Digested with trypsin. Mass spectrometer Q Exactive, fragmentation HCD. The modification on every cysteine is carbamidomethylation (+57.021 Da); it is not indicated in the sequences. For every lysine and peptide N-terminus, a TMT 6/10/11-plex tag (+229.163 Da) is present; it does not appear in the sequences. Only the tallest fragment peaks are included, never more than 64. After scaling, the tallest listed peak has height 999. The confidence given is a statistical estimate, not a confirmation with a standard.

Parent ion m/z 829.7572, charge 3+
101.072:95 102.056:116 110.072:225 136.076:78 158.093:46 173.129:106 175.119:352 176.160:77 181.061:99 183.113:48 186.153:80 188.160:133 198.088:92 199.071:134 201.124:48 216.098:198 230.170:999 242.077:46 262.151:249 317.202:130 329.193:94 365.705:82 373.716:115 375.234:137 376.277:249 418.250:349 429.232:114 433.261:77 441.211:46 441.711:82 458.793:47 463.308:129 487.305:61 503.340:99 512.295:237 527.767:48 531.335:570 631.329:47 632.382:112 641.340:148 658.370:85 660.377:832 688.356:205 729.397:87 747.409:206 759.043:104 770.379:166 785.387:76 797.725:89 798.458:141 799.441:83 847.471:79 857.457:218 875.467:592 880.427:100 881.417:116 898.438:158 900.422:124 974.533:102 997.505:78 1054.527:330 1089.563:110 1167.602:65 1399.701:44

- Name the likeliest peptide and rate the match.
  STLESQVDGSSLGVQEEHLSR
ID confidence: 0.99

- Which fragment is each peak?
  Imm-Q (101.072), Imm-E (102.056), Imm-H (110.072), y1-NH3 (158.093), internal SL-CO (173.129), y1 (175.119), internal SL-H2O (183.113), internal SQ-H2O (198.088), internal SL (201.124), internal SQ (216.098), cleaved tag (230.170), y2 (262.151), b1 (317.202), y3 (375.234), b2 (418.250), y7-NH3^2+ (441.211), a3 (503.340), y4 (512.295), y9^2+ (527.767), b3 (531.335), a4 (632.382), y5 (641.340), b4 (660.377), b5-H2O (729.397), b5 (747.409), y6 (770.379), a6 (847.471), b6-H2O (857.457), b6 (875.467), y7-H2O (880.427), y7-NH3 (881.417), y7 (898.438), b7 (974.533), y8 (997.505), y9 (1054.527), b8 (1089.563), y10 (1167.602)

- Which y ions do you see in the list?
  y1, y2, y3, y4, y5, y6, y7, y8, y9 and y10.

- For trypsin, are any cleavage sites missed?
  None.